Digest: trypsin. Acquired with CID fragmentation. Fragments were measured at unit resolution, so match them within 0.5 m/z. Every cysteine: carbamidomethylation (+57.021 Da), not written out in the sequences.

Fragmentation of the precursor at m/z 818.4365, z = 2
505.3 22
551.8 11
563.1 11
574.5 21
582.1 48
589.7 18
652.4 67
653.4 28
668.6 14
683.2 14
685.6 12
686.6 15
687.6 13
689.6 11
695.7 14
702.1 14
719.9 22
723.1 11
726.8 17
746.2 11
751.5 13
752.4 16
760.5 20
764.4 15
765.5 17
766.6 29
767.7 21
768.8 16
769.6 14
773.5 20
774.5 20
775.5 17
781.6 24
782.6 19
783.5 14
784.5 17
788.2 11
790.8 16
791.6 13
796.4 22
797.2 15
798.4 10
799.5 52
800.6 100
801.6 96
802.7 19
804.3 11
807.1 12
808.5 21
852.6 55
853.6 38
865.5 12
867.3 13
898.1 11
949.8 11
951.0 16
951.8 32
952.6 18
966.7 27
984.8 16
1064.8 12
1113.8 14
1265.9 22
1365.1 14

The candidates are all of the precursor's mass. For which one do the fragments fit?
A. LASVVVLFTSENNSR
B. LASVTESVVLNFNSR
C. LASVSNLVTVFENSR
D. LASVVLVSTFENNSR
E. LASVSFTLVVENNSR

Option: C; peptide: LASVSNLVTVFENSR. Matching b and y ions: 5 for A, 5 for B, 14 for C, 7 for D and 5 for E.

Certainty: 0.99
Ions assigned:
505.3  y4
652.4  y5
653.4  y5 M+1
668.6  b7-NH3
683.2  y12^2
685.6  b7
726.8  y13^2
751.5  y6
766.6  b8-H2O
784.5  b8
852.6  y7
853.6  y7 M+1
951.8  y8
952.6  y8 M+1
966.7  b10-H2O
984.8  b10
1064.8  y9
1113.8  b11-H2O
1265.9  y11